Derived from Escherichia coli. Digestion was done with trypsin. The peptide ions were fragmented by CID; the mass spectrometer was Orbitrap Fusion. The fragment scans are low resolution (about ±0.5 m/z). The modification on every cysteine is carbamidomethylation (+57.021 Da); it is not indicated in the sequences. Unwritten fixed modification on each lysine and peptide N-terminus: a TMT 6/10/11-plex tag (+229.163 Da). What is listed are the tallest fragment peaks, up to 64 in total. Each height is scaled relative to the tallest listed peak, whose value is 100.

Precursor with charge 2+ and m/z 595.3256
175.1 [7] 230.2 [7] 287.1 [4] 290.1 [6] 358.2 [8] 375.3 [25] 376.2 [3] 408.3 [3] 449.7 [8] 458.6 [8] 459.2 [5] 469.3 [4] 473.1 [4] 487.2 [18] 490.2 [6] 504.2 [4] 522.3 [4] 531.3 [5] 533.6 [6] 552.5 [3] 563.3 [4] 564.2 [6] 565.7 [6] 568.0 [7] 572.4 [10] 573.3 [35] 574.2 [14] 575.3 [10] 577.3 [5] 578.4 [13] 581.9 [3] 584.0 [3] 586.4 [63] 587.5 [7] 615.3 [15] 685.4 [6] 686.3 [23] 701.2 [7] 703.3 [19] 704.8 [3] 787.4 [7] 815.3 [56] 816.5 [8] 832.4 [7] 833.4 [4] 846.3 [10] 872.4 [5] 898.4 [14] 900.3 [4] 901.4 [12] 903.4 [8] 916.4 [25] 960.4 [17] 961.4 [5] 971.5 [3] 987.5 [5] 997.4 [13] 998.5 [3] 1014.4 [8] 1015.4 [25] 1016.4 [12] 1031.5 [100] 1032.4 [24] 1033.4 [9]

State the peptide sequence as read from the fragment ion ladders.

A precursor at m/z 595.3256 with charge 2+ means a neutral mass of 1188.637 Da.

For the y series, read from the C-terminus and start from water plus a proton (19.018):
y1 175.1: +156.1 = R
y3 375.3: +200.2 = a gap that fits A + E, or L/I + S, or T + V (order open)
y4 504.2: +128.9 = E
y5 575.3: +71.1 = A
y6 703.3: +128.0 = Q
y7 832.4: +129.1 = E
y8 903.4: +71.0 = A
Step from the last y ion to MH+: 286.2 = G with the terminal +229.16

From the N-terminus, the b series, with one proton (1.007) as its origin:
b1 287.1: +286.1 = G with the terminal +229.16
b3 487.2: +200.1 = a gap that fits A + E, or L/I + S, or T + V (order open)
b4 615.3: +128.1 = Q
b5 686.3: +71.0 = A
b6 815.3: +129.0 = E
b7 916.4: +101.1 = T
b8 1015.4: +99.0 = V
The whole peptide (MH+ - H2O) lies 156.2 above the last b ion, matching R

The assignment is GAEQAETVR, and calculation gives its mass as 1188.630 Da.

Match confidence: confident, 99%
Peak annotations: y1 = 175.1, y3 = 375.3, y4 = 504.2, y5 = 575.3, y6 = 703.3, y7 = 832.4, y8 = 903.4, b1 = 287.1, b3 = 487.2, b4 = 615.3, b5 = 686.3, b6 = 815.3, b7 = 916.4, b8 = 1015.4, y6-H2O = 685.4, b3-H2O = 469.3, b7-H2O = 898.4, b8-H2O = 997.4, a3 = 459.2, parent-H2O^2 = 586.4, y3 13C = 376.2, y7 13C = 833.4, b8 13C = 1016.4